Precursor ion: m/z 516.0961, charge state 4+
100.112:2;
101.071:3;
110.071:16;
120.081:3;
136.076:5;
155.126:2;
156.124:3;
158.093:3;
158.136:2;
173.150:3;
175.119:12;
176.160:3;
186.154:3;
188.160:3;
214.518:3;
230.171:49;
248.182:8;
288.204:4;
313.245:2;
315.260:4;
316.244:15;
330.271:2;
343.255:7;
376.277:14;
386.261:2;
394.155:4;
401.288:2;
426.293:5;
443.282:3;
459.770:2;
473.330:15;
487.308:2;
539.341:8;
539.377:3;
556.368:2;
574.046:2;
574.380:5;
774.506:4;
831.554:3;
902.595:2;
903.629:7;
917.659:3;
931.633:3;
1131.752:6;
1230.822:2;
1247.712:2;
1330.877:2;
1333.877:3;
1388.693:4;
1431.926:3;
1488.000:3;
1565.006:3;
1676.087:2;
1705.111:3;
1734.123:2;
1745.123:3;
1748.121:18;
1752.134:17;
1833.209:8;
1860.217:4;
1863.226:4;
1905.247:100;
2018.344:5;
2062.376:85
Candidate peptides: {"[TMT6plex]-IMK[TMT6plex]VTVK[TMT6plex]TPK[TMT6plex]": 0.90}
Modified residues: a TMT 6/10/11-plex tag on the N-terminus, a TMT 6/10/11-plex tag on K3, a TMT 6/10/11-plex tag on K7 and a TMT 6/10/11-plex tag on K10
Monoisotopic mass: 2060.3567 Da
Error: -0.7 ppm
Cleavages seen: 7 of 9
Protein: Ubiquilin-1 (UBQLN1, Q9UMX0)
Neutral mass: 2060.355 Da
Marked peaks: {"intact tag": 230.171, "a1": 315.260, "b1": 343.255, "y1": 376.277, "y2": 473.330, "y3-H2O": 556.368, "y3": 574.380, "b3": 831.554, "y4": 931.633, "y6": 1131.752, "y7": 1230.822, "b7": 1488.000}

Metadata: The sample was sourced from Homo sapiens. Conditions of this sample: strain: iPSC line with NKX2-1 GFP and SFTPC tdTomato reporters; material: iPSC-derived alveolar epithelial type 2 cells; genotype: doxycycline-inducible KRAS G12D in AAVS1; extract: whole proteome; tmt mix: doxycycline vs vehicle. Protease: trypsin. The spectra were recorded on Q Exactive HF-X. The peak lists were processed by MaxQuant, which moves fragments of known charge to their 1+ m/z.